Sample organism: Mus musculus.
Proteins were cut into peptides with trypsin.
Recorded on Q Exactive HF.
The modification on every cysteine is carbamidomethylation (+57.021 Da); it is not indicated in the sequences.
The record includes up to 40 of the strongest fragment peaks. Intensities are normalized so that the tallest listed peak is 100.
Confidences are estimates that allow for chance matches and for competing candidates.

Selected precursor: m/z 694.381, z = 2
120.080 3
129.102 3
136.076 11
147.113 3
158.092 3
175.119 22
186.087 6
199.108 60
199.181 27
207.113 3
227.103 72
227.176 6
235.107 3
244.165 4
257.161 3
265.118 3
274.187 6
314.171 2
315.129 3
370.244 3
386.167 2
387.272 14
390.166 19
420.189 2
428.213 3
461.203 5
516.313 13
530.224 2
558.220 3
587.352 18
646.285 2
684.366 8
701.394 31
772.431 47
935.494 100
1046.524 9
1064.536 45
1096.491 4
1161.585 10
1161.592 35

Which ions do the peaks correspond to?
y1 at 175.119, y2 at 274.187, y3 at 387.272, y4 at 516.313, y5 at 587.352, y6 at 701.394, y7 at 772.431, y8 at 935.494, y9 at 1064.536, y10 at 1161.592, b2 at 227.176, y1-NH3 at 158.092, y2-NH3 at 257.161, y3-NH3 at 370.244, y6-NH3 at 684.366, y9-H2O at 1046.524, a2 at 199.181, int AN at 186.087, int PE-CO at 199.108, int YA-CO at 207.113, int PE at 227.103, int YA at 235.107, int AEI at 314.171, int NAE at 315.129, int ANAE at 386.167, int PEY at 390.166, int YANA at 420.189, int NAEI at 428.213, int PEYA at 461.203, int PEYANA at 646.285, immonium Y at 136.076

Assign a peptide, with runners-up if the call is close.
LLPEYANAEIVR (almost certain)